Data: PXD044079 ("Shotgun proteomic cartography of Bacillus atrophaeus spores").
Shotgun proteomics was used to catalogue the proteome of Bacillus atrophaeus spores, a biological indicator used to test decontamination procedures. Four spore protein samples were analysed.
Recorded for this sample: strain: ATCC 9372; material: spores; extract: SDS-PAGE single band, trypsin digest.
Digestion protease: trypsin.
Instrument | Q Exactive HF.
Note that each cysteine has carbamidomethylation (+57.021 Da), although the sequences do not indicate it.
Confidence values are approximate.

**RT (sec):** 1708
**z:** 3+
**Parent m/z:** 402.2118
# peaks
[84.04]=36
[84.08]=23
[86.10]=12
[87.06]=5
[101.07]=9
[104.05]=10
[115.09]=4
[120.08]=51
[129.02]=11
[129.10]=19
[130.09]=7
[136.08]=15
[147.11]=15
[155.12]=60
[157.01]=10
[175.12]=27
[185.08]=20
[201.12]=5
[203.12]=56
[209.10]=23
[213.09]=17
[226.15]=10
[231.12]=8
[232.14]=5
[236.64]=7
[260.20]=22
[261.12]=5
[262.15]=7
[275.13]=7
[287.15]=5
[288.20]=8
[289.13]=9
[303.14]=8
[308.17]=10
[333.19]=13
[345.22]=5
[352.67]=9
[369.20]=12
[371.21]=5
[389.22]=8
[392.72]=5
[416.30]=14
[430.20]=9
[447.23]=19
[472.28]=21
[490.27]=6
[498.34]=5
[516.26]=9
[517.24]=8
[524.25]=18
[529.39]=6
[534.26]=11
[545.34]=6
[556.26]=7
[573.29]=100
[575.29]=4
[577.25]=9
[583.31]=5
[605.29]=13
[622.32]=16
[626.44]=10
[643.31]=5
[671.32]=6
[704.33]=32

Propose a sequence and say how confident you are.
KPYTDQPDIK
Confidence: 99%

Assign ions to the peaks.
84.04 imm. Q-NH3; 84.08 imm. K-NH3; 86.10 imm. L/I; 101.07 imm. Q; 129.10 y1-H2O; 130.09 y1-NH3; 136.08 imm. Y; 147.11 y1; 226.15 b2; 236.64 y4++; 260.20 y2; 371.21 b3-H2O; 389.22 b3; 472.28 y4; 490.27 b4; 583.31 y5-NH3; 605.29 b5
Probably co-isolated: AHVTDFSNASR (3+, m/z 402.20): 175.12 y1; 209.10 b2; 262.15 y2; 308.17 b3; 333.19 y3; 447.23 y4; 524.25 b5; 534.26 y5; 671.32 b6